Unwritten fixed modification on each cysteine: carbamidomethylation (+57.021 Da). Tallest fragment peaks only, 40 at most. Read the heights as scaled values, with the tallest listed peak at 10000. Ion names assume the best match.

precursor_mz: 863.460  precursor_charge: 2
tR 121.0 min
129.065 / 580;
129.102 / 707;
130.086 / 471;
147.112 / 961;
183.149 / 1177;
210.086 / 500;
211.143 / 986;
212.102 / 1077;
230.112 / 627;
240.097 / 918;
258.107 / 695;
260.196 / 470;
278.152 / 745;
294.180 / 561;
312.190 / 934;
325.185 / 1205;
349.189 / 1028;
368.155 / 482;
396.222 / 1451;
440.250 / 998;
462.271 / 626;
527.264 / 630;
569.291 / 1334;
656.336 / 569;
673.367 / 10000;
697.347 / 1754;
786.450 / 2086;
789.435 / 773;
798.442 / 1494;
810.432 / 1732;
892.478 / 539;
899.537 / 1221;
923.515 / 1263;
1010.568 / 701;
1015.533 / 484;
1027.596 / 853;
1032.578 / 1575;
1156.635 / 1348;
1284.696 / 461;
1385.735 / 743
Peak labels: y_1 at 147.112, y_2 at 278.152, y_3 at 349.189, y_4 at 462.271, y_6 at 673.367, y_7 at 786.450, y_8 at 899.537, y_9 at 1027.596, y_10 at 1156.635, y_11 at 1284.696, y_12 at 1385.735, y_14++ at 798.442, y_1-H2O at 129.102, y_1-NH3 at 130.086, y_6-NH3 at 656.336, y_9-NH3 at 1010.568, y_14-H2O++ at 789.435, b_2-H2O at 210.086, PL-CO internal at 183.149, PL internal at 211.143, PN internal at 212.102, TQ internal at 230.112, QE-H2O internal at 240.097, QE internal at 258.107, PLT-H2O internal at 294.180, PLT internal at 312.190, IPN internal at 325.185, PNLA internal at 396.222, PLTQ internal at 440.250, PNLAM internal at 527.264, PLTQE internal at 569.291, PLTQEQ internal at 697.347
Ranking:
* [Carbamyl]-SPLTQEQLIPNLAMK (confidence 99%)
Modified residues: carbamylation on the N-terminus | Theoretical neutral mass: 1724.9131 Da | From protein: E3 ubiquitin-protein ligase CHIP (STUB1, Q9UNE7) | Position in protein: 273-287 | Taxon: Homo sapiens | Neutral mass: 1724.905 Da | Order taken from the database: P2-L3, P10-N11

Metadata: The biological material was derived from Homo sapiens. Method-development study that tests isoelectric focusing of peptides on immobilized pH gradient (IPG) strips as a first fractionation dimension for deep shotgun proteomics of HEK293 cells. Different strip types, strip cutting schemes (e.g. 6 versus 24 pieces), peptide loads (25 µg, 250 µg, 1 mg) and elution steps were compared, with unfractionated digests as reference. Sample conditions: run type: fraction series; strain: HEK293; material: cells; dose: 1 mg peptide; fraction: 01. For digestion, trypsin was used. Frag. method: HCD.